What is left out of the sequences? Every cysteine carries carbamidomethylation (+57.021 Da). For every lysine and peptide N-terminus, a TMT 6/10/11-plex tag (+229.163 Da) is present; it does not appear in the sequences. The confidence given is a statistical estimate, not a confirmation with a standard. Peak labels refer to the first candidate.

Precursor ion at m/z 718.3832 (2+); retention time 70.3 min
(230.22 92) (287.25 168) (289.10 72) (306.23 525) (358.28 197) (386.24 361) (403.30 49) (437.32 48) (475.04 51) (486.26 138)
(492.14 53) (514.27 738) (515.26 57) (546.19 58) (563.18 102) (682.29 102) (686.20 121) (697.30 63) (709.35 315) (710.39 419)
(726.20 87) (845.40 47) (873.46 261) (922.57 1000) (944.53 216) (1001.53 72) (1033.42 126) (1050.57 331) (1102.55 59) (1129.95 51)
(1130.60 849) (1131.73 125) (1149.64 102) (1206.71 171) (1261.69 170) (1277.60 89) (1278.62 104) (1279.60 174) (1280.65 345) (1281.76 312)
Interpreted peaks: 306.23 y2, 492.14 y4, 563.18 y5, 726.20 y6, 922.57 y8, 1050.57 y9, 1149.64 y10, 287.25 b1, 386.24 b2, 514.27 b3, 710.39 b5, 873.46 b6, 944.53 b7, 1001.53 b8, 1130.60 b9, 1261.69 b10, 289.10 y2-NH3, 475.04 y4-NH3, 546.19 y5-NH3, 1033.42 y9-NH3, 358.28 a2, 486.26 a3, 845.40 a6, 1102.55 a9, 709.35 precursor-H2O(2+), 515.26 b3 13C, 1131.73 b9 13C
Proposed peptide: GVQPVYAGEMR, probability 0.99
Calculated monoisotopic mass: 1434.7492 Da; Precursor error: +1.8 ppm; Cleavages seen: 9 of 10; Source protein: Uncharacterized protein (PAPYR_4138, A0ABQ8UKK4); Measured neutral mass: 1434.752 Da

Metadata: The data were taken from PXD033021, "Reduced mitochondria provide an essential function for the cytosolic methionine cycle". This sample is of Paratrimastix pyriformis origin. Recorded for this sample: material: cells; tmt channels: differential centrifugation subcellular fractions (LOPIT). Cleavage enzyme: trypsin. Instrument: Orbitrap Fusion, CID. MS2 resolution: low (0.5 m/z tolerance).